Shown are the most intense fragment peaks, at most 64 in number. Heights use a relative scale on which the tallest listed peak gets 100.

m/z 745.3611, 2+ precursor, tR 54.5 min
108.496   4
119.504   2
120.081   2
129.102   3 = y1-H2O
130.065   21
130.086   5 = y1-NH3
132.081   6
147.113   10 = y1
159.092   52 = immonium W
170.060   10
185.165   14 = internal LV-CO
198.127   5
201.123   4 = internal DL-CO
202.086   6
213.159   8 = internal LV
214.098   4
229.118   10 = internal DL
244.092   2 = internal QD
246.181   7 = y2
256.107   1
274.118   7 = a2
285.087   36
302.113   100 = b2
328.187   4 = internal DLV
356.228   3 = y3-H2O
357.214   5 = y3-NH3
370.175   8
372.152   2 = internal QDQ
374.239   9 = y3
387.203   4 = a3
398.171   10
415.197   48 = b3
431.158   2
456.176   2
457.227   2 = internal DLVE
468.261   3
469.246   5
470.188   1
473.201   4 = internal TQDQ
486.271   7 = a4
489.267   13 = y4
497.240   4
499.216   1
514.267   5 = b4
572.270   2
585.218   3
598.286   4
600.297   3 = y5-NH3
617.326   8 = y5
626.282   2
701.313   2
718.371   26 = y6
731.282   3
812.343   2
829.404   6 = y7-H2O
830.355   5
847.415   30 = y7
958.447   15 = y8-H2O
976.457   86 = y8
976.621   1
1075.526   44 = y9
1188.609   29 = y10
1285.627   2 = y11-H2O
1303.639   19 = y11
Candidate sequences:
1) WDLVEETQDQVK (confidence 99%)
Modified residues: none
Theoretical neutral mass: 1488.7096 Da
Bonds covered: 11 of 11
Protein: DNA-directed RNA polymerase subunit beta' (rpoC, A1B017)
Species: Paracoccus denitrificans

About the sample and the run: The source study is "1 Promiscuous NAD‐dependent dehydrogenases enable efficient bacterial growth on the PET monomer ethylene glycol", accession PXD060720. The sample is from Paracoccus denitrificans SD1. Sample details: material: cells. Protease for the digest: trypsin. MS instrument: Orbitrap Exploris 480 | fragmentation: HCD.